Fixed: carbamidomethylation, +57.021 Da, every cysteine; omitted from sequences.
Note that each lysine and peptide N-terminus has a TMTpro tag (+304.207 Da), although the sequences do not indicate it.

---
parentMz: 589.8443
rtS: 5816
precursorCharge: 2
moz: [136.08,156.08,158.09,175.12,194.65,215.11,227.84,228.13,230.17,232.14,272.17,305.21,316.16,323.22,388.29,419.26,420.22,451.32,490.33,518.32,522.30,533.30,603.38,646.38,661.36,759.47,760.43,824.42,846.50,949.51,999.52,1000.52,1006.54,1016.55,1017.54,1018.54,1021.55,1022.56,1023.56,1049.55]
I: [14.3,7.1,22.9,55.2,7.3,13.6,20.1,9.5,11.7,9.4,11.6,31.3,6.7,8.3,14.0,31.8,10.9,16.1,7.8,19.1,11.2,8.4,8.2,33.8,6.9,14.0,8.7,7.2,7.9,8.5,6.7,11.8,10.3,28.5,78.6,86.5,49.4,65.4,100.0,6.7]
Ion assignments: 175.12 = y1; 646.38 = b3; 419.26 = b1; 305.21 = intact tag; 158.09 = y1-NH3; 518.32 = b2; 759.47 = b4; 215.11 = y2-NH3; 420.22 = y4; 232.14 = y2; 760.43 = y7; 533.30 = y5; 846.50 = b5; 490.33 = a2; 661.36 = y6; 316.16 = y3-NH3
Suggested sequence: NVQLSTGR
Assignment confidence: high, 99%
Modifications: only the fixed ones
Elemental formula: C43[13C]7H88N14[15N]2O16
Theoretical neutral mass: 1177.6740 Da
Explained intensity: 32%
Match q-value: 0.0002
From protein: Histone-lysine N-methyltransferase 2D (KMT2D, O14686)
Observed mass: 1177.674 Da
Residues whose order the peaks leave open: none

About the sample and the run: Source organism: Homo sapiens. Experimental condition: method: TMTpro 18-plex, Orbitrap HCD MS2. enzyme=trypsin. Fragmentation: HCD.